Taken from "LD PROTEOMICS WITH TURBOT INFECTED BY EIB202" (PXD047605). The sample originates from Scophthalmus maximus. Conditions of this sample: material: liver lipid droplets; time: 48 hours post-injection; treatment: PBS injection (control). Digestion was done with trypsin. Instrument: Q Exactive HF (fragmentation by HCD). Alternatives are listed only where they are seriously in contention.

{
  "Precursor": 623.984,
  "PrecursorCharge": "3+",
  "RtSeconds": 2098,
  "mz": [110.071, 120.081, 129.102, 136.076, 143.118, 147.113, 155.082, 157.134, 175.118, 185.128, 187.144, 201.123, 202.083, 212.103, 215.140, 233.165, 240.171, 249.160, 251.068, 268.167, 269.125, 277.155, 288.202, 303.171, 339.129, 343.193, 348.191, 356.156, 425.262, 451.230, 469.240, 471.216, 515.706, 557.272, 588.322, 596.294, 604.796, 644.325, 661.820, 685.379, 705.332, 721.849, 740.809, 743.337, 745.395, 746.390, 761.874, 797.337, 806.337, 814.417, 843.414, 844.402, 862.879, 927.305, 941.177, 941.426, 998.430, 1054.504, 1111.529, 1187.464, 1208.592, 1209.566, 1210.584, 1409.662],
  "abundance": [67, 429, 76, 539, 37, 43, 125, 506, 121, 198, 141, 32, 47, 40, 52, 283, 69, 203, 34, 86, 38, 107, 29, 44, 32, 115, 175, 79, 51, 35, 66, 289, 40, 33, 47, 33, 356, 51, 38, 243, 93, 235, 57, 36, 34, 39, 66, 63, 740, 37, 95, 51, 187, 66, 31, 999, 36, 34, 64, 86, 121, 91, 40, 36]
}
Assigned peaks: 175.118: y1 +R; 941.426: y8; 471.216: y8(2+); 1054.504: y9 +I; 1111.529: y10 +G; 1208.592: y11 +P; 604.796: y11(2+); 661.820: y12(2+) +N; 1409.662: y13 +S; 705.332: y13(2+); 761.874: y14(2+) +L; 843.414: y15(2+) +Y; 185.128: b2 +AI; 348.191: b3 +Y; 157.134: a2; 155.082: internal-PG; 201.123: internal-LS; 202.083: internal-SN; 212.103: internal-NP; 249.160: internal-IY-CO; 268.167: internal-PGI; 269.125: internal-NPG; 277.155: internal-IY; 356.156: internal-SNPG; 110.071: imm. H; 136.076: imm. Y
Putative peptide: AIYLSNPGIPTGHMQDR [90%]
Molecular formula: C81H128N24O25S
Theoretical neutral mass: 1868.9203 Da
Share of listed intensity explained: 54%
Order not shown by the fragments: A1-I2, P10-D16